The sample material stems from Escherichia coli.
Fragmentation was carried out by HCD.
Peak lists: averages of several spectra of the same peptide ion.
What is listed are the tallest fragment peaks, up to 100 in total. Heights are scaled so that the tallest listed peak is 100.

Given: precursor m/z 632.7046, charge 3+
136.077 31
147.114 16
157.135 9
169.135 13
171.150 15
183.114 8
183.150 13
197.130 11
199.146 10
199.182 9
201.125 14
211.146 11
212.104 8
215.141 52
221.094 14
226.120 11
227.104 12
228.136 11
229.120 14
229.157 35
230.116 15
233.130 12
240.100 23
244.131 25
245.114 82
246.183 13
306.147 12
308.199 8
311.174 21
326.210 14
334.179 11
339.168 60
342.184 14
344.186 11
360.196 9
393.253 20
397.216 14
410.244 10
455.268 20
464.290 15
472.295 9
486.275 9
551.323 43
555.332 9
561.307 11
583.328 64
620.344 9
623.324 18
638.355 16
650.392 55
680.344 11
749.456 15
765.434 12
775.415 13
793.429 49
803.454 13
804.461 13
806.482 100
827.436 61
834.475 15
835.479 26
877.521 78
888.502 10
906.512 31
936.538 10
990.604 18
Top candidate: YGLAAFIGLIAGVVSAFVK (almost certain)
Mods: none
Calculated mass: 1895.0921 Da
Matched intensity: 46%
Protein match: Inner membrane protein YagU (yagU, P0AAA1)
Location: 14-32
Species: Escherichia coli
Order not shown by the fragments: Y1-G2, A4-F6, I7-G8
Marked peaks:
136.077: imm Y
147.114: y1
171.150: int VV-CO
197.130: y3 2+
199.146: int VV
221.094: b2
228.136: int AGV
229.157: y2-NH3
246.183: y2
306.147: int SAF
334.179: b3
393.253: y3
464.290: y4
551.323: y5
623.324: b6
650.392: y6
749.456: y7
765.434: a8
775.415: b8-H2O
793.429: b8
806.482: y8
877.521: y9
888.502: b9-H2O
906.512: b9
990.604: y10